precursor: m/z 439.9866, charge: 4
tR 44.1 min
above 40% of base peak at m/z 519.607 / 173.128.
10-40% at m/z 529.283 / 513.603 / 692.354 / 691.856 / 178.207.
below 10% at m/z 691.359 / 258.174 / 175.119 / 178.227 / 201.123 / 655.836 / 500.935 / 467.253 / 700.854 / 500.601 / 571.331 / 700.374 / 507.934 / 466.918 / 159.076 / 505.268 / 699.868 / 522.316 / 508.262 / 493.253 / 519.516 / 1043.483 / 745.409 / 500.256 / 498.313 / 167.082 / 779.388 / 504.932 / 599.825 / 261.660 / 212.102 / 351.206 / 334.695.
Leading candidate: SIGTANRPMGAGEALRR
How sure: 99%
Modified residues: none
Elemental formula: C71H125N27O23S
Calculated mass: 1755.9162 Da
Precursor error: +0.6 ppm
Intensity explained: 78%
Bond coverage: 8 of 16
From protein: Interleukin enhancer-binding factor 3 (ILF3, Q12906)
Residues: 258-274
Taxon: Homo sapiens
Neutral mass: 1755.917 Da
Order taken from the database: S1-I2, A5-R7, P8-G10, G12-E13, A14-R16
Peak identities:
- 519.61: y15^3
- 173.13: a2
- 529.28: y10^2
- 692.35: y13-17^2 M+2
- 691.86: y13-17^2 M+1
- 691.36: y13-17^2
- 258.17: y4^2
- 175.12: y1
- 201.12: b2
- 655.84: y12-17^2
- 500.94: y14^3 M+1
- 467.25: y13^3 M+1
- 500.60: y14^3
- 700.37: b7
- 466.92: y13^3
- 159.08: internal GT
- 699.87: y13^2
- 493.25: b10^2
- 498.31: y4-17
- 351.21: y6^2

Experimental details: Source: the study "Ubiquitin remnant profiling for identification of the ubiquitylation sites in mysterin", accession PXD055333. Sample source (organism): Homo sapiens. Experimental condition: strain: HEK293T; material: cells; genotype: mysterin RING finger and RZ finger mutant (H4014N/H4509A) overexpression; extract: K-ε-GG ubiquitin remnant peptide enrichment. For digestion, trypsin was used. The mass spectrometer used was Orbitrap Fusion Lumos, with HCD as the fragmentation method.